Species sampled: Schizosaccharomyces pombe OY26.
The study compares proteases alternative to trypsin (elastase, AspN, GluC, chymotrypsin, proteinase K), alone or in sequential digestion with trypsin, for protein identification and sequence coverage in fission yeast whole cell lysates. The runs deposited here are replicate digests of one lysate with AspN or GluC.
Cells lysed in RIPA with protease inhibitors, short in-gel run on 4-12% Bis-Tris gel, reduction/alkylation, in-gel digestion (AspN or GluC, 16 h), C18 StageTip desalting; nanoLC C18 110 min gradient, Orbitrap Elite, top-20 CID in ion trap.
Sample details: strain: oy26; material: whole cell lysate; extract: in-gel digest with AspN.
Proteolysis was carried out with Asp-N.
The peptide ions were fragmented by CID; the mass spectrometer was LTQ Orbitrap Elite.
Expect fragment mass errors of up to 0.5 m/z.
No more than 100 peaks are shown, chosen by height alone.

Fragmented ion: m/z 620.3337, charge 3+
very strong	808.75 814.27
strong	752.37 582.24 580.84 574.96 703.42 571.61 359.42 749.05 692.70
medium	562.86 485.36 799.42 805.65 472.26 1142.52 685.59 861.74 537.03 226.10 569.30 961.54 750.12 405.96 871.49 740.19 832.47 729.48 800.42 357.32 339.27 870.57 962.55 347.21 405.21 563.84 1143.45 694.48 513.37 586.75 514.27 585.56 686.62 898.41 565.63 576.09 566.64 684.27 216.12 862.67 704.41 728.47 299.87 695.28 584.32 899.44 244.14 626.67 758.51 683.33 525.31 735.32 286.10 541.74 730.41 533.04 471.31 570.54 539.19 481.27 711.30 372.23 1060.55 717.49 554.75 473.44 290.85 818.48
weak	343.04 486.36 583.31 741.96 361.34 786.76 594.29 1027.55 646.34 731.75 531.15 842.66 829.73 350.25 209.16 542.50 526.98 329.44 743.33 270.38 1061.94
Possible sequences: {"DKLDQQAVEDLRSKIT": 0.99}
Molecular formula: C78H135N23O29
Calculated monoisotopic mass: 1857.9796 Da
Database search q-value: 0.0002
From protein: Iron-sulfur cluster biogenesis chaperone, mitochondrial (ssc1, P22774)
Protein positions: 598-613
Organism: Schizosaccharomyces pombe
Stretches of unproven order: D1-K2, L11-S13
Identified fragments: 361.34 y3+ | 717.49 y6+ | 359.42 y6++ | 832.47 y7+ | 961.54 y8+ | 481.27 y8++ | 1060.55 y9+ | 694.48 y12++ | 752.37 y13++ | 808.75 y14++ | 244.14 b2+ | 357.32 b3+ | 472.26 b4+ | 728.47 b6+ | 799.42 b7+ | 898.41 b8+ | 1027.55 b9+ | 1142.52 b10+ | 571.61 b10++ | 814.27 b14++ | 870.57 b15++ | 580.84 b15+++ | 685.59 y12-H2O++ | 226.10 b2-H2O+ | 339.27 b3-H2O+ | 711.30 b6-NH3+ | 562.86 b10-H2O++ | 582.24 y15+++ or b5-H2O+ | 473.44 b4+ isotope | 800.42 b7+ isotope | 962.55 y8+ isotope | 1143.45 b10+ isotope